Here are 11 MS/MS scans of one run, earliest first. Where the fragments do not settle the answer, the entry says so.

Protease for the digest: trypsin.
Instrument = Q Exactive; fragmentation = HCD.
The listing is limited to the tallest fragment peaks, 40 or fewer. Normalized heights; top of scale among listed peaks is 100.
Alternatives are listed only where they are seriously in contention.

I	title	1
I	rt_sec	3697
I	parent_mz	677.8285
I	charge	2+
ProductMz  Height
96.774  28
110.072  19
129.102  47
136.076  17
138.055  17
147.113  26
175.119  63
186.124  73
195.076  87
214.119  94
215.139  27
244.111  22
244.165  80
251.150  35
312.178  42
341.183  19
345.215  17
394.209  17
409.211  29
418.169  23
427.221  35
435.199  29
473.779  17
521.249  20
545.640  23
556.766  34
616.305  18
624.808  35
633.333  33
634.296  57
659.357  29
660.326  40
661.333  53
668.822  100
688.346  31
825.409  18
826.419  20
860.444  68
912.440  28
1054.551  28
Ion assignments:
mz,ion
175.119,y1
688.346,y5
825.409,y6
912.440,y7
521.249,y8^2
556.766,y9^2
435.199,b8-18^2
215.139,a2
668.822,precursor-18^2
110.072,immonium H
136.076,immonium Y
What it could be:
1. ELAESHYGVH[Carbamidomethyl]R (prob. 25%)
2. ELAESH[Carbamidomethyl]YGVHR (prob. 25%)

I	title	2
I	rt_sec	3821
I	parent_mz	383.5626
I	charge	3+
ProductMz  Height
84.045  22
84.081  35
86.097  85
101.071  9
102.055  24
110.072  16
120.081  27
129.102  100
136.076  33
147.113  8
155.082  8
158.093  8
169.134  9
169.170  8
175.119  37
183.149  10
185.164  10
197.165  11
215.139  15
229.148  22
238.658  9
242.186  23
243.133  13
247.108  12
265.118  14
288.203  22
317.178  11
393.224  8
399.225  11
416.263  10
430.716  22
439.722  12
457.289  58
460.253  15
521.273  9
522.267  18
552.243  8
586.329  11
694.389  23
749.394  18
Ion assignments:
mz,ion
175.119,y1
288.203,y2
416.263,y3
317.178,b5^2
158.093,y1-17
84.045,immonium E-18
86.097,immonium L/I
101.071,immonium Q
102.055,immonium E
110.072,immonium H
What it could be:
1. HRPIEVQIR with an M+1 precursor (prob. 75%)

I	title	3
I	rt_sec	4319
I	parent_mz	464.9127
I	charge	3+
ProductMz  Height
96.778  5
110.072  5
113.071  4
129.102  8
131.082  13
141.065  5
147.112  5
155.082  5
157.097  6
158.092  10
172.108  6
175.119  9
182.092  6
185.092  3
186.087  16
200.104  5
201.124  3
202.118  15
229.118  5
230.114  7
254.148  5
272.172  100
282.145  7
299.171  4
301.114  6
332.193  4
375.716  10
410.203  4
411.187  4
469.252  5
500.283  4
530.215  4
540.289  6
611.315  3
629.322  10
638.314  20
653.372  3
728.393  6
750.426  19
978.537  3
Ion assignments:
mz,ion
147.112,y1
332.193,y3
469.252,y4
540.289,y5
653.372,y6
750.426,y7
375.716,y7^2
978.537,y9
230.114,b2
530.215,b5
129.102,y1-18
131.082,a1
202.118,a2
301.114,int(NAD)
110.072,immonium H
What it could be:
1. [Carbamidomethyl]-TANADLPLAHGQK (prob. 70%)

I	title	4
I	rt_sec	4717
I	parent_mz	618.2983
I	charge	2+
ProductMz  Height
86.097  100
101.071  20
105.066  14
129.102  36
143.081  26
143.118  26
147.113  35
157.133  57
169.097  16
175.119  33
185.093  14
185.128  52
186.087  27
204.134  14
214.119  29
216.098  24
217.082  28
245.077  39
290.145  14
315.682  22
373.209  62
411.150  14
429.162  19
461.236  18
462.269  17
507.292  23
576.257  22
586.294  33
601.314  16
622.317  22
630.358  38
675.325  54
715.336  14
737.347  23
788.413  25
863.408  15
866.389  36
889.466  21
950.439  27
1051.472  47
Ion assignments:
mz,ion
147.113,y1
507.292,y4
622.317,y5
737.347,y6
866.389,y7
1051.472,y9
185.128,b2
129.102,y1-18
157.133,a2
86.097,immonium L/I
101.071,immonium Q
What it could be:
1. LAGQEDN[Deamidated]NFVK (prob. 95%)
PTMs: deamidation on N7

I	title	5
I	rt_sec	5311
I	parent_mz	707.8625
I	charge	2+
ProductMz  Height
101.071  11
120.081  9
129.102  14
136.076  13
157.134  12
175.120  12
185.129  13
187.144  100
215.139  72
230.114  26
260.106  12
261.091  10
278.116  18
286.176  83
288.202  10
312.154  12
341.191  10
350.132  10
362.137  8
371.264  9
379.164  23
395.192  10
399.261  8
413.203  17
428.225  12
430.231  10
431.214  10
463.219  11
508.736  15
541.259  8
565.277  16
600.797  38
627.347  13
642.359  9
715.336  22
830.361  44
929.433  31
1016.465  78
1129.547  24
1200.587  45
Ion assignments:
mz,ion
341.191,y2
428.225,y3
715.336,y6
830.361,y7
929.433,y8
1016.465,y9
508.736,y9^2
1129.547,y10
565.277,y10^2
1200.587,y11
600.797,y11^2
215.139,b2
286.176,b3
399.261,b4
129.102,y1-18
187.144,a2
371.264,a4
157.134,int(IA-28)
185.129,int(IA)
What it could be:
1. TIALSVDSAESH[Carbamidomethyl]K (prob. 75%)

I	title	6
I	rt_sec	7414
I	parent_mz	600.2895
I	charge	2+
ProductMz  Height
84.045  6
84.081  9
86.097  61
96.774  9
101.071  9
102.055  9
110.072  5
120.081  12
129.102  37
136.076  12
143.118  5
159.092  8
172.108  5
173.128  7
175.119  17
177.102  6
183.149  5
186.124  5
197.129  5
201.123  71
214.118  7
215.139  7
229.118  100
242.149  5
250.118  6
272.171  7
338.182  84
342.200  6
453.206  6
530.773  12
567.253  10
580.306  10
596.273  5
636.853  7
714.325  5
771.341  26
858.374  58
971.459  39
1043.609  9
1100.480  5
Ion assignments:
mz,ion
175.119,y1
338.182,y2
453.206,y3
567.253,y4
714.325,y5
771.341,y6
858.374,y7
971.459,y8
229.118,b2
342.200,b3
201.123,a2
84.045,immonium E-18
86.097,immonium L/I
102.055,immonium E
120.081,immonium F
136.076,immonium Y
What it could be:
1. VEISGFNN[Deamidated]YR (prob. 98%)
PTMs: deamidation on N8

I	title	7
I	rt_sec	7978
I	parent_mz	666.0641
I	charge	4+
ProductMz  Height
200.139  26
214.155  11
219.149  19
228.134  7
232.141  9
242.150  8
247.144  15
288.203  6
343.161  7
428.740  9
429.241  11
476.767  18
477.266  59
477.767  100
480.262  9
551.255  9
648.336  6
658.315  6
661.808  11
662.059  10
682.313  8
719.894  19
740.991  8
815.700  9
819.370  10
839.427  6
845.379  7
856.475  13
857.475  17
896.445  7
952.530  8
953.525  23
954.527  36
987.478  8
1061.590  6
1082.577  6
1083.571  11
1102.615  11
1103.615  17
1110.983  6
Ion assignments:
mz,ion
480.262,y4
682.313,y6
819.370,y7
1110.983,y18^2
740.991,y18^3
200.139,b2
661.808,precursor-17^4
662.059,precursor-17^4 iso1
What it could be:
1. KAQLGEAFEFDRE[Carbamidomethyl]TYHSDGTFR (prob. 10%)
2. KAQLGEAFEFD[Carbamidomethyl]RETYHSDGTFR (prob. 5%)
3. KAQLGE[Carbamidomethyl]AFEFDRETYHSDGTFR (prob. 5%)
4. KAQLGEAFE[Carbamidomethyl]FDRETYHSDGTFR (prob. 5%)

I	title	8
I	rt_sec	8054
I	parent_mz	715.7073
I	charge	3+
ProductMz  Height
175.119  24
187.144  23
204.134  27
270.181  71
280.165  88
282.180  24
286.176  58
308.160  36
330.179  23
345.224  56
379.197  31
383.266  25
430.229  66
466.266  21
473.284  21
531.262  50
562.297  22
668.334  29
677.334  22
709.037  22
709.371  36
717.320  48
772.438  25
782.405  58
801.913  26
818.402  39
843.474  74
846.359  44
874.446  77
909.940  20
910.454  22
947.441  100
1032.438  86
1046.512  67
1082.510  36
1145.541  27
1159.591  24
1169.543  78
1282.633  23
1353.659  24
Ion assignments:
mz,ion
204.134,y2
430.229,y4
668.334,y6
1169.543,y11
1282.633,y12
1353.659,y13
677.334,y13^2
782.405,y15^2
874.446,y17^2
308.160,b3-17
379.197,b4-17
562.297,b6-18
772.438,b8-18
843.474,b9-18
709.037,precursor-18^3
709.371,precursor-17^3
282.180,int(PIA)
286.176,int(AIT)
466.266,int(PSPIA)
What it could be:
1. QPVAPSPIAITGDEVHTPEGK with an M+2 precursor (prob. 90%)
PTMs: none

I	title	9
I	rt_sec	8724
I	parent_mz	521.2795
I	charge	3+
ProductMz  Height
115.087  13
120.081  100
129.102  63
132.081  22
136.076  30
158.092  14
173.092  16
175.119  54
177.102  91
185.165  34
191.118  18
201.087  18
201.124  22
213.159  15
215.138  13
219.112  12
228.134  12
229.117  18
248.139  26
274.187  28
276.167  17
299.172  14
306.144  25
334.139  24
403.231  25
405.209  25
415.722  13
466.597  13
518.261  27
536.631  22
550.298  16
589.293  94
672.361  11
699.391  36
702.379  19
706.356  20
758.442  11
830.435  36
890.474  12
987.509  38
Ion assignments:
mz,ion
175.119,y1
274.187,y2
403.231,y3
518.261,y4
589.293,y5
702.379,y6
987.509,y9
334.139,b2
158.092,y1-17
177.102,a1
306.144,a2
201.124,int(EV-28)
215.138,int(TI)
229.117,int(EV)
120.081,immonium F
What it could be:
1. [Carbamidomethyl]-FELKPSTIADEVR (prob. 70%)

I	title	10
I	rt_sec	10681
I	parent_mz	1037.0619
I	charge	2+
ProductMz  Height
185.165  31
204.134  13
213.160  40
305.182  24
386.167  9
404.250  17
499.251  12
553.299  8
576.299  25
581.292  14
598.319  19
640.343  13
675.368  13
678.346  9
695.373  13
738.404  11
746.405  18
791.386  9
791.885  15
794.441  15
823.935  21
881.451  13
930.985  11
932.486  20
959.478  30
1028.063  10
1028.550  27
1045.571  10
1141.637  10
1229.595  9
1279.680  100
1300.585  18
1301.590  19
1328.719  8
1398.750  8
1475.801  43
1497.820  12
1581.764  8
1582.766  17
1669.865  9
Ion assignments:
mz,ion
204.134,y2
305.182,y3
404.250,y4
576.299,y6
675.368,y7
746.405,y8
932.486,y9
1045.571,y10
1279.680,y12
640.343,y12^2
1475.801,y14
738.404,y14^2
930.985,y18^2
213.160,b2
598.319,b6
695.373,b7
794.441,b8
1028.550,b10
1141.637,b11
1398.750,b13
1497.820,b14
1669.865,b16
581.292,b6-17
678.346,b7-17
185.165,a2
1028.063,precursor-18^2
386.167,int(ANGE[Methyl])
What it could be:
1. VLANGE[Methyl]PVPHLWAVGDVTGK (prob. 85%)
PTMs: methylation on E6

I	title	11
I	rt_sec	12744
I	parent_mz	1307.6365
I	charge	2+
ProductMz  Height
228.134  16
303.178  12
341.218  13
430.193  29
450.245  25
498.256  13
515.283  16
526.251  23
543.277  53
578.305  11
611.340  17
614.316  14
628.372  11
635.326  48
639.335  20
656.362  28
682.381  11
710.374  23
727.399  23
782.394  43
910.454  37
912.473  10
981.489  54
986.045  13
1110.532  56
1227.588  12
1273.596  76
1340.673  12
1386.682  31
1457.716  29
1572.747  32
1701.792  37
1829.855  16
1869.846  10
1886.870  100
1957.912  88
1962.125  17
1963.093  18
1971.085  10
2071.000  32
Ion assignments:
mz,ion
303.178,y2
450.245,y3
578.305,y4
635.326,y5
782.394,y6
910.454,y7
981.489,y8
1110.532,y9
1273.596,y10
1386.682,y11
1457.716,y12
1572.747,y13
1701.792,y14
1829.855,y15
1886.870,y16
1957.912,y17
2071.000,y18
1869.846,y16-17
526.251,b5-18
639.335,b6-18
710.374,b7-18
What it could be:
1. SDLDLLAGQEDALYEAQFGQFQR (prob. 90%)
PTMs: none